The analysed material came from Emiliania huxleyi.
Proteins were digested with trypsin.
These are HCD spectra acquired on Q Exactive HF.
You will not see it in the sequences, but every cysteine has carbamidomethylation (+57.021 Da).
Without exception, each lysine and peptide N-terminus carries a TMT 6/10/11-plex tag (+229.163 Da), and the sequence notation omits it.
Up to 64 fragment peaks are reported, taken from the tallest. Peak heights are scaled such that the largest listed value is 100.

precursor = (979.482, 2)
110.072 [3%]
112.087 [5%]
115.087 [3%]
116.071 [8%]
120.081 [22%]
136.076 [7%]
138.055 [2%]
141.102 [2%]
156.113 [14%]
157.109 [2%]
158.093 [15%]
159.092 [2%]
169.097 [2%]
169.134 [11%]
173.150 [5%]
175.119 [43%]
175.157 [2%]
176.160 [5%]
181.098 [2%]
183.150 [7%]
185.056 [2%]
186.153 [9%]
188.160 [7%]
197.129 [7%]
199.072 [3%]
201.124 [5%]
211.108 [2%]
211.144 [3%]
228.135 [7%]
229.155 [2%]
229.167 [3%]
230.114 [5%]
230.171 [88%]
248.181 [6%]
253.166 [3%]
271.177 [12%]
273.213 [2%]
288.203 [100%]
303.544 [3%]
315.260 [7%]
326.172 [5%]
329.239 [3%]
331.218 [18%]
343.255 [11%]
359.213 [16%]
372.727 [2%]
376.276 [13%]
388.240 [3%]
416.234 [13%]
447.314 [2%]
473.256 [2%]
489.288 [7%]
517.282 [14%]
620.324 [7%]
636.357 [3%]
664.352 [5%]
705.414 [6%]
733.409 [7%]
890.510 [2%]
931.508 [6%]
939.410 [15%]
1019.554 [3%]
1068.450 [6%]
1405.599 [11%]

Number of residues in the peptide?
It has 14 residues.

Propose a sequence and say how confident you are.
EGTFCDEFLNLDLR
Confidence in the match: very strong, 99%

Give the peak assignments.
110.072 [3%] unknown
112.087 [5%] immonium R-NH3
115.087 [3%] unknown
116.071 [8%] unknown
120.081 [22%] immonium F
136.076 [7%] unknown
138.055 [2%] unknown
141.102 [2%] unknown
156.113 [14%] unknown
157.109 [2%] y(1)-H2O
158.093 [15%] y(1)-NH3
159.092 [2%] unknown
169.097 [2%] unknown
169.134 [11%] unknown
173.150 [5%] unknown
175.119 [43%] y(1)
175.157 [2%] unknown
176.160 [5%] unknown
181.098 [2%] unknown
183.150 [7%] unknown
185.056 [2%] unknown
186.153 [9%] unknown
188.160 [7%] unknown
197.129 [7%] unknown
199.072 [3%] unknown
201.124 [5%] unknown
211.108 [2%] unknown
211.144 [3%] unknown
228.135 [7%] LN internal
229.155 [2%] unknown
229.167 [3%] unknown
230.114 [5%] unknown
230.171 [88%] whole tag
248.181 [6%] unknown
253.166 [3%] unknown
271.177 [12%] y(2)-NH3
273.213 [2%] unknown
288.203 [100%] y(2)
303.544 [3%] unknown
315.260 [7%] unknown
326.172 [5%] unknown
329.239 [3%] unknown
331.218 [18%] a(1)
343.255 [11%] unknown
359.213 [16%] b(1)
372.727 [2%] unknown
376.276 [13%] unknown
388.240 [3%] a(2)
416.234 [13%] b(2)
447.314 [2%] unknown
473.256 [2%] unknown
489.288 [7%] a(3)
517.282 [14%] b(3)
620.324 [7%] unknown
636.357 [3%] a(4)
664.352 [5%] b(4)
705.414 [6%] unknown
733.409 [7%] unknown
890.510 [2%] y(7)
931.508 [6%] unknown
939.410 [15%] b(6)
1019.554 [3%] y(8)
1068.450 [6%] b(7)
1405.599 [11%] unknown

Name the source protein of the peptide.
dTDP-glucose 4,6-dehydratase (EHUX00137_LOCUS19325, R1FQ76), residues 57 to 70.